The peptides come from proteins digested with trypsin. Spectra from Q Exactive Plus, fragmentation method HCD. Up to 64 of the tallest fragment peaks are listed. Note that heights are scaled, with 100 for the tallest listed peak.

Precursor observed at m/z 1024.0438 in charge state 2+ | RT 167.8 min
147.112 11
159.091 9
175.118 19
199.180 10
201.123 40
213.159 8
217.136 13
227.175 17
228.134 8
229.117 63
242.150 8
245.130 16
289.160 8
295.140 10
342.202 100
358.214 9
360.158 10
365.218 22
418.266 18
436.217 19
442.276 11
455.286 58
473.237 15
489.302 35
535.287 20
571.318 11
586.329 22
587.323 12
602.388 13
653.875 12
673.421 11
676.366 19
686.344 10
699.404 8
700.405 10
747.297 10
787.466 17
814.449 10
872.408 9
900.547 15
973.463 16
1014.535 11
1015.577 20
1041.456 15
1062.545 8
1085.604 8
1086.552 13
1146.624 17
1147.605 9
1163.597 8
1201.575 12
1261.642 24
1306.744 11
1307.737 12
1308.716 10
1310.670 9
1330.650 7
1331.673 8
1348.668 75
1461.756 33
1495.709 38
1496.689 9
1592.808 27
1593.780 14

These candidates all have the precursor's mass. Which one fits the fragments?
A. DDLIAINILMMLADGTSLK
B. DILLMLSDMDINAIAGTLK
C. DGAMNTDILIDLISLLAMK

B fits best. Ion matches (b and y): 1 for A, 18 for B and 1 for C.

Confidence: 99%
Assignments: y1 (147.112) | y4 (418.266) | y5 (489.302) | y6 (602.388) | y7 (673.421) | y8 (787.466) | y9 (900.547) | y10 (1015.577) | y11 (1146.624) | y12 (1261.642) | y13 (1348.668) | y14 (1461.756) | y15 (1592.808) | b2 (229.117) | b3 (342.202) | b4 (455.286) | b5 (586.329) | b6 (699.404) | y13-H2O (1330.650) | a2 (201.123) | int IL-CO (199.180) | int LM-CO (217.136) | int IL (227.175) | int IN (228.134) | int IAG (242.150) | int LM (245.130) | int LLM (358.214) | int MDI (360.158)